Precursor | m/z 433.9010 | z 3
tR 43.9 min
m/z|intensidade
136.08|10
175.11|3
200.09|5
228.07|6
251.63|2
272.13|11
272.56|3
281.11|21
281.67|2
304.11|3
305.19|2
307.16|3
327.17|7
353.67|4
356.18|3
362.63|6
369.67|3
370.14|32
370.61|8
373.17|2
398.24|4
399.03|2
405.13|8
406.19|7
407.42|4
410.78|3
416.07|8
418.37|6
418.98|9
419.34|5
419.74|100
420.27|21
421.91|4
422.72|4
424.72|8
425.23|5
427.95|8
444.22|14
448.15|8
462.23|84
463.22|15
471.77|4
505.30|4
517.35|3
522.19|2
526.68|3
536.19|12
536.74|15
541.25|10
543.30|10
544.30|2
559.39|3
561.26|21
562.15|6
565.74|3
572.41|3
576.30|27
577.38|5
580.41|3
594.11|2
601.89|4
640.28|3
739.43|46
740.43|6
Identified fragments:
- y1, 175.11
- y2, 304.11
- y3, 405.13
- y4, 462.23
- y5, 561.26
- y5++, 281.11
- y6++, 362.63
- y7++, 398.24
- b2, 505.30
- b3, 576.30
- b4, 739.43
- b4++, 370.14
- b5++, 419.74
- b6++, 448.15
- y4-H2O, 444.22
- y5-H2O, 543.30
- y5-H2O++, 272.13
- immonium Y, 136.08
- y4 isotope, 463.22
- y5-H2O isotope, 544.30
- y5 isotope, 562.15
- b3 isotope, 577.38
- b4 isotope, 740.43
Sequences that fit:
* [+304.2071]-AEAYVGTER	near certain, 99%
Molecular formula: C50[13C]7H91N13[15N]2O19 | Calculated monoisotopic mass: 1298.6791 Da | Intensity explained: 67% | Backbone bonds with an ion: 7 of 8 | Protein match: L-fuco-beta-pyranose dehydrogenase (KY5_3860c, A0A291QBD4) | Residues the ladder does not order: A1-E2

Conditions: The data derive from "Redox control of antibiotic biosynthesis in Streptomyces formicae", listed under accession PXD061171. Organism: Streptomyces formicae. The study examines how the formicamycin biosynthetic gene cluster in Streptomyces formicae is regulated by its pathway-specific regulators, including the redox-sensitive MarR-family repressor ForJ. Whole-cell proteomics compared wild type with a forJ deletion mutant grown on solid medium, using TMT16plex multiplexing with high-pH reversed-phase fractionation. Sample details: material: whole-cell biomass; medium: SFM agar; time: 5 days growth. Proteins were cut into peptides with trypsin. Spectra were recorded on Orbitrap Eclipse using CID fragmentation. Fragment masses are of low resolution, good to about 0.5 m/z.